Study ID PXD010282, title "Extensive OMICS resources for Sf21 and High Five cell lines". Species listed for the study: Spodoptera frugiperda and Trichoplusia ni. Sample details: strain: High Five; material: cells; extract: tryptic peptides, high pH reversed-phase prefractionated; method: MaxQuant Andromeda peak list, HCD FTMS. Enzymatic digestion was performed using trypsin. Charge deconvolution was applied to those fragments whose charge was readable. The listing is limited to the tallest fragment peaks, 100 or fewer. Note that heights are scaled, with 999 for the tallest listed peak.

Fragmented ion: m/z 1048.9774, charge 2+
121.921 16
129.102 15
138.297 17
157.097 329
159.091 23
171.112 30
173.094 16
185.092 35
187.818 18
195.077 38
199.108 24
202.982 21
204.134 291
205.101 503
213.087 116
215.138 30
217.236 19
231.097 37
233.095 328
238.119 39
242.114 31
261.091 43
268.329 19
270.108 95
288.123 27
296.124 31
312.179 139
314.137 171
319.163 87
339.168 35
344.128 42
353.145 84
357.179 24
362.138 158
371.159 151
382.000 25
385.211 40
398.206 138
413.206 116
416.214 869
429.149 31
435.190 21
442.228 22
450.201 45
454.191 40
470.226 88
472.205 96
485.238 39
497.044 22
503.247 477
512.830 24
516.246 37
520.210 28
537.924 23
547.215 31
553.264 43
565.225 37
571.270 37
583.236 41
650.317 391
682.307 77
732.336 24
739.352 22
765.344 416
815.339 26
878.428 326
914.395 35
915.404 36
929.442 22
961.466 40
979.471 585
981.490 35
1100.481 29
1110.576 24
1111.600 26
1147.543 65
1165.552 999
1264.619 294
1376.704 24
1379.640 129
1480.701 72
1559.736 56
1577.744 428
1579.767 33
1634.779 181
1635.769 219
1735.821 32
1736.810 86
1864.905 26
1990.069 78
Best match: TMETGPTDVWTLDFSPDGK
Reliability: high, 99%
Molecular formula: C92H137N21O33S
Precursor mass error: -0.3 ppm
Backbone bonds with an ion: 16 of 18
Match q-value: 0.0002
Neutral mass: 2095.940 Da
Order not fixed by the main ion series: T1-M2, G18-K19
Labelled peaks:
204.134: y2
319.163: y3
416.214: y4
503.247: y5
650.317: y6
765.344: y7
878.428: y8
979.471: y9
1165.552: y10
1264.619: y11
1379.640: y12
1480.701: y13
1577.744: y14
1634.779: y15
1735.821: y16
233.095: b2
362.138: b3
520.210: b5
129.102: y1-H2O
398.206: y4-H2O
485.238: y5-H2O
961.466: y9-H2O
1147.543: y10-H2O
732.336: y13-NH3(2+)
1559.736: y14-H2O
344.128: b3-H2O
815.339: b8-H2O
914.395: b9-H2O
1100.481: b10-H2O
205.101: a2
157.097: SP-CO internal
171.112: PT-CO internal
185.092: SP internal
199.108: PT internal
213.087: PD internal
215.138: TL internal
231.097: ET internal
261.091: ME internal
270.108: PDG internal
296.124: PTD-H2O internal
314.137: PTD internal
357.179: TGPT internal
371.159: GPTD internal
413.206: PTDV internal
516.246: WTLD internal
159.091: W immonium
915.404: b9-H2O M+1